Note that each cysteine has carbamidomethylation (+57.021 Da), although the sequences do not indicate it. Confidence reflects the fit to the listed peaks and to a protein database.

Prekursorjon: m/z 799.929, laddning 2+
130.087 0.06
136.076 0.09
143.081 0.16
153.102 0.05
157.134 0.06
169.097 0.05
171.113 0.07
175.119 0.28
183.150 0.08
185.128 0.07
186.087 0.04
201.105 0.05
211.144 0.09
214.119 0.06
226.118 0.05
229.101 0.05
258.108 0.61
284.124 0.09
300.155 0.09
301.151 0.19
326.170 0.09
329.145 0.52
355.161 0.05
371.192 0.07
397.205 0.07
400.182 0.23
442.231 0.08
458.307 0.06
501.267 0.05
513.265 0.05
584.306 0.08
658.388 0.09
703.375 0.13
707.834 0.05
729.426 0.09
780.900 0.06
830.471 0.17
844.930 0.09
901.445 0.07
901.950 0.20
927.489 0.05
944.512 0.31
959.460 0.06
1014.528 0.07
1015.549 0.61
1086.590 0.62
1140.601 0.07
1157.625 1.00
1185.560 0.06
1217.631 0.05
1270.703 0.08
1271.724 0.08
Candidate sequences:
- AADAIAAANTAAEVALR 99%
Modified residues: none
Theoretical neutral mass: 1597.8424 Da
Intensity explained: 73%
From protein: ERBB-3 BINDING PROTEIN 1 (KK1_029190, A0A151S2S8)
Location: 137-153
Species: Cajanus cajan
Measured neutral mass: 1597.843 Da
Order taken from the database: A12-E13, V14-L16
Interpreted peaks:
130.087 0.06 [unassigned]
136.076 0.09 [unassigned]
143.081 0.16 [b2]
153.102 0.05 [unassigned]
157.134 0.06 [internal-AI-CO]
169.097 0.05 [unassigned]
171.113 0.07 [internal-VA]
175.119 0.28 [y1]
183.150 0.08 [unassigned]
185.128 0.07 [internal-AI]
186.087 0.04 [internal-AN]
201.105 0.05 [unassigned]
211.144 0.09 [unassigned]
214.119 0.06 [internal-AAA]
226.118 0.05 [unassigned]
229.101 0.05 [unassigned]
258.108 0.61 [b3]
284.124 0.09 [unassigned]
300.155 0.09 [internal-DAI]
301.151 0.19 [a4]
326.170 0.09 [unassigned]
329.145 0.52 [b4]
355.161 0.05 [unassigned]
371.192 0.07 [internal-ADAI]
397.205 0.07 [unassigned]
400.182 0.23 [unassigned]
442.231 0.08 [b5]
458.307 0.06 [y4]
501.267 0.05 [unassigned]
513.265 0.05 [b6]
584.306 0.08 [b7]
658.388 0.09 [y6]
703.375 0.13 [unassigned]
707.834 0.05 [unassigned]
729.426 0.09 [y7]
780.900 0.06 [unassigned]
830.471 0.17 [y8]
844.930 0.09 [unassigned]
901.445 0.07 [unassigned]
901.950 0.20 [unassigned]
927.489 0.05 [y9-NH3]
944.512 0.31 [y9]
959.460 0.06 [unassigned]
1014.528 0.07 [unassigned]
1015.549 0.61 [y10]
1086.590 0.62 [y11]
1140.601 0.07 [y12-NH3]
1157.625 1.00 [y12]
1185.560 0.06 [unassigned]
1217.631 0.05 [unassigned]
1270.703 0.08 [y13]
1271.724 0.08 [unassigned]

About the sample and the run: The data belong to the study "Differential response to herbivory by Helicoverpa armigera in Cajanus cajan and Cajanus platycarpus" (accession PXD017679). Species: Cajanus cajan. Sample conditions: material: leaf. Peptides were generated by digestion with trypsin. The measurements were made on Q Exactive HF.